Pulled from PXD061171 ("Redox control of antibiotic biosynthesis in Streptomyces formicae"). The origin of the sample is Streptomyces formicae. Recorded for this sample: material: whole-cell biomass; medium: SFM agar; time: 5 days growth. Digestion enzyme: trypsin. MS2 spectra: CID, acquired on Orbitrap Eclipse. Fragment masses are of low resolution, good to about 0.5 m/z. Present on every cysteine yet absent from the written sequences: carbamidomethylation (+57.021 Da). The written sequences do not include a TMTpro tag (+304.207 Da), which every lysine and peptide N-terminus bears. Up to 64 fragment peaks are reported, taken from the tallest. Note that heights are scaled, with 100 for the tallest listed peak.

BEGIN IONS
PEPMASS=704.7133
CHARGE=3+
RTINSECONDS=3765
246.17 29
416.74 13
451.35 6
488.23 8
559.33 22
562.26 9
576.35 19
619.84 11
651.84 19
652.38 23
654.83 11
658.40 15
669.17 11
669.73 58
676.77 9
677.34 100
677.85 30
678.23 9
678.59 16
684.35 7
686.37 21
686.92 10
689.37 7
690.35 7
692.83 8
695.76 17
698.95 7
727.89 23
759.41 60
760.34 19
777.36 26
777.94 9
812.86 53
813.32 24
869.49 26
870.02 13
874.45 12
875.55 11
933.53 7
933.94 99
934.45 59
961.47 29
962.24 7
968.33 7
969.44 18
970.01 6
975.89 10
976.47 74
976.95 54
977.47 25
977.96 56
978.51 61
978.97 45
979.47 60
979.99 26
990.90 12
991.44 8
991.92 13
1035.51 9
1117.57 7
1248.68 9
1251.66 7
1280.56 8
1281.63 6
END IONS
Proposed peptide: IREEYGVSDTVALEAR, firm, 99%
Modifications: only the fixed ones
Chemical formula: C85[13C]7H151N23[15N]2O31
Monoisotopic mass: 2111.1183 Da
Error: -0.1 ppm
Share of listed intensity explained: 47%
Bonds covered: 11 of 15
Observed mass: 2111.118 Da
Peak identities: 246.17 [y2+], 416.74 [b4++], 488.23 [y4+], 559.33 [y5+ or y11++], 576.35 [b7++], 619.84 [b8++], 658.40 [y6+], 677.34 [b9++], 686.37 [b3-NH3+], 698.95 [prec-H2O+++], 727.89 [b10++], 759.41 [y7+], 760.34 [y7+ iso1], 777.36 [b11++], 812.86 [b12++], 869.49 [b13++], 874.45 [y8+], 933.94 [b14++], 961.47 [y9+], 969.44 [b15++], 978.51 [b5-NH3+], 1035.51 [b6-NH3+], 1117.57 [y11+], 1280.56 [y12+], 1281.63 [y12+ iso1]